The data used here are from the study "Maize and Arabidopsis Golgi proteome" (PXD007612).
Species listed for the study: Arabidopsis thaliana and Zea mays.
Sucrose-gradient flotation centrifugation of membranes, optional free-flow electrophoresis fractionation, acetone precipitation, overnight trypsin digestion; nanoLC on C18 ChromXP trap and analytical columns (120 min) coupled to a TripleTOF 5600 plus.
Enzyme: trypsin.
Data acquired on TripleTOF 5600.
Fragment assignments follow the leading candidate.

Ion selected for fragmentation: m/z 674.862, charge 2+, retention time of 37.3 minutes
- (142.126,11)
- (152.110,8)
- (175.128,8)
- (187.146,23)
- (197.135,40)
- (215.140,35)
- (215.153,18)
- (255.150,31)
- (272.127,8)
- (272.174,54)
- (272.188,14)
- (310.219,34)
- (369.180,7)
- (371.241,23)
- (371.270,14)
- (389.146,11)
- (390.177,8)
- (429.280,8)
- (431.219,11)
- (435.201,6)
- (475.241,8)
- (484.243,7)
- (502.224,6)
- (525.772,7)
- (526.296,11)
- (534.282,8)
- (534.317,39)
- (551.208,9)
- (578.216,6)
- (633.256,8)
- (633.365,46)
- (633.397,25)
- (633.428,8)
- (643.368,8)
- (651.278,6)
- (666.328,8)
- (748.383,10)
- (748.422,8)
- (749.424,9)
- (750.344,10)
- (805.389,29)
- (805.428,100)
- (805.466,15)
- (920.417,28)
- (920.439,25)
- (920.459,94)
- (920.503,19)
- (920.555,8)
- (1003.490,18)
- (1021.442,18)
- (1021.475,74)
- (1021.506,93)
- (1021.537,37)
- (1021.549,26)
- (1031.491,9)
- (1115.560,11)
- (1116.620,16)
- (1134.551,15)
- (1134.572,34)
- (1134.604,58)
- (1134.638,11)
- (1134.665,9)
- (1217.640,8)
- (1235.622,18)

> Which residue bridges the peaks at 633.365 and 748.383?
With a residue mass of 115.027, aspartate (D) matches the gap of 115.018.

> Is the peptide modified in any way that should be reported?
None to report.

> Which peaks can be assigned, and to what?
805.428: y7, 1021.506: y9, 272.174: y2, 633.365: y5, 197.135: b2-H2O, 534.317: y4, 215.140: b2, 310.219: b3-H2O, 1134.572: y10, 255.150: y2-NH3, 920.439: y8, 187.146: a2, 371.241: y3, 1003.490: y9-H2O, 1235.622: y11, 431.219: int. TLTD, 526.296: b5-H2O, 748.383: y6, 429.280: b4, 1217.640: y11-H2O, 272.127: int. GDV, 666.328: precursor-NH3^2

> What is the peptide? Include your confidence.
LTLTDGDVYVPR
Estimated confidence: near certain